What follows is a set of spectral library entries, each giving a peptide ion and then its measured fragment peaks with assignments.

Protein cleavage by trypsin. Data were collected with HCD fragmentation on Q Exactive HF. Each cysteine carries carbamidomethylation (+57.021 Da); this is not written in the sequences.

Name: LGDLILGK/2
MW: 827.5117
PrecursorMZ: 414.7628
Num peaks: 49
112.075 31
120.081 229
129.102 321 y(1)-H2O+
130.087 159 y(1)-NH3+
131.071 92
133.086 111
136.076 85
143.118 319 a(2)+
147.101 259
147.113 261 y(1)+
159.077 52
171.113 407 b(2)+
173.129 41
175.118 47
186.124 153 y(2)-H2O+
189.124 37
193.319 38
197.129 50
199.181 314 LI-CO internal
200.139 92
201.124 183 DL-CO internal
204.134 797 y(2)+
227.175 222 LI internal
228.134 92
229.119 188 DL internal
258.144 58 a(3)+
262.139 90
268.127 55 b(3)-H2O+
286.139 933 b(3)+
317.218 860 y(3)+
341.219 43
342.203 115 DLI internal
343.166 37
344.976 53
353.218 94
371.228 231 a(4)+
375.222 48
399.223 512 b(4)+
411.232 35
430.302 208 y(4)+
456.246 42
467.290 63
484.312 111 a(5)+
512.309 86 b(5)+
543.386 224 y(5)+
549.297 37
602.349 61
658.416 274 y(6)+
715.435 999 y(7)+
Confidence: 99%